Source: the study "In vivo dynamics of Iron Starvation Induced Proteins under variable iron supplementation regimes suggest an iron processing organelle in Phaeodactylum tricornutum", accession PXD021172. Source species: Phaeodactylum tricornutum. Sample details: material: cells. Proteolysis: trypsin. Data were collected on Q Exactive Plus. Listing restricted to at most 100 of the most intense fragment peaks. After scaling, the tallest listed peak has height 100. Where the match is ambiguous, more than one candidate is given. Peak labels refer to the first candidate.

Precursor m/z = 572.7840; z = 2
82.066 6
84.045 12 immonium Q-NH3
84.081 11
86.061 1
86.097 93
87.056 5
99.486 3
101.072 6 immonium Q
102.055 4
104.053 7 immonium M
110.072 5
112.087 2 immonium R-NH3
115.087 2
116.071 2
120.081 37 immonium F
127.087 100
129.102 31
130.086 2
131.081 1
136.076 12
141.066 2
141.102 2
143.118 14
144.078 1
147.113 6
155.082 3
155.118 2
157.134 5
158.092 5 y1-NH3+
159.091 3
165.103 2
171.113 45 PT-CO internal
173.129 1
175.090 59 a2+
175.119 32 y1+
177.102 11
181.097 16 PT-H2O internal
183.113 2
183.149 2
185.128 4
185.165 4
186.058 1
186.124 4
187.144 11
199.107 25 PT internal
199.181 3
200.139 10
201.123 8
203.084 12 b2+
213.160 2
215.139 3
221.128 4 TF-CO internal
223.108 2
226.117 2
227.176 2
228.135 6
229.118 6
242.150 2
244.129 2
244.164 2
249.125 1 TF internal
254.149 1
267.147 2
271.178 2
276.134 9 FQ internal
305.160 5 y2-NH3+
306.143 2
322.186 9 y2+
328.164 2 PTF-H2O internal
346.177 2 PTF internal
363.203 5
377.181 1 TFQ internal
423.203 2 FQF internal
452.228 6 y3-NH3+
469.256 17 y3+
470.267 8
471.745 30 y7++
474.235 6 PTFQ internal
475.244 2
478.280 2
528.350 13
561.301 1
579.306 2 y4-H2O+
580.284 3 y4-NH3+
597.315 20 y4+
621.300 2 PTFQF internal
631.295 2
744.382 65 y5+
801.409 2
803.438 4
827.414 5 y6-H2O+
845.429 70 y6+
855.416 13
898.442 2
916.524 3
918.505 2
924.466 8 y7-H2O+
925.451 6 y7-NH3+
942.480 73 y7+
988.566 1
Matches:
* AMPTFQFFR [0.99]
Calculated monoisotopic mass: 1143.5535 Da; Intensity explained: 56%; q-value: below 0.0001; Taxon: Phaeodactylum tricornutum; Order not fixed by the main ion series: A1-M2